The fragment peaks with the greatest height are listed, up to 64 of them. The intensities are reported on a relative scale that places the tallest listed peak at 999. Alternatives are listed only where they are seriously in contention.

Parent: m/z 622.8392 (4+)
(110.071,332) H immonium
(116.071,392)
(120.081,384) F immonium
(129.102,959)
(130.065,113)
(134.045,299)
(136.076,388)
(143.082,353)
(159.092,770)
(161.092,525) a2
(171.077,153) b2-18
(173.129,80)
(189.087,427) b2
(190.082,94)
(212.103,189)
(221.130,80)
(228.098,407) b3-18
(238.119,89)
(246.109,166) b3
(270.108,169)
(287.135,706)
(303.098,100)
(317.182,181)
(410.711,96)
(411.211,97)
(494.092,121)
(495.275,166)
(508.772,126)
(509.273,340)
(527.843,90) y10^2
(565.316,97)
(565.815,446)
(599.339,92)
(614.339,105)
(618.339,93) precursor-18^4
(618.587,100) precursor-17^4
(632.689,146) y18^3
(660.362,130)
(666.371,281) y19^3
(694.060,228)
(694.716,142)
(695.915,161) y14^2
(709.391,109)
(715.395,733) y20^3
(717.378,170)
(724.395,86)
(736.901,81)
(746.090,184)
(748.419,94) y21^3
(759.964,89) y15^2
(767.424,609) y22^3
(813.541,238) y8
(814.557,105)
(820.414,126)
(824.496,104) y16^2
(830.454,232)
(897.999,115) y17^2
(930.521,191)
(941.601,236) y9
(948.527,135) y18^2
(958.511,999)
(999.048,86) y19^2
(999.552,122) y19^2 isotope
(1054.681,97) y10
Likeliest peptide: STGVFTTM[Oxidation]EKAGAHLQGGAKRVII - 99%
Monoisotopic mass: 2487.3268 Da; Error: +0.4 ppm; Backbone bonds with an ion: 12 of 23; Protein: Glyceraldehyde-3-phosphate dehydrogenase (GAPDH, P04406); Protein's organism: Homo sapiens; Neutral mass: 2487.328 Da; Order not fixed by the main ion series: S1-T2, A11-H14, G17-I24

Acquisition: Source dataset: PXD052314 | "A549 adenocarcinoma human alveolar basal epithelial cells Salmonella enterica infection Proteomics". Species listed for the study: Escherichia coli and Homo sapiens. The sample: strain: A549; material: cells. No protease digestion was performed before the peptides were measured. Tandem mass spectra were obtained on Orbitrap Exploris 480 by means of HCD fragmentation.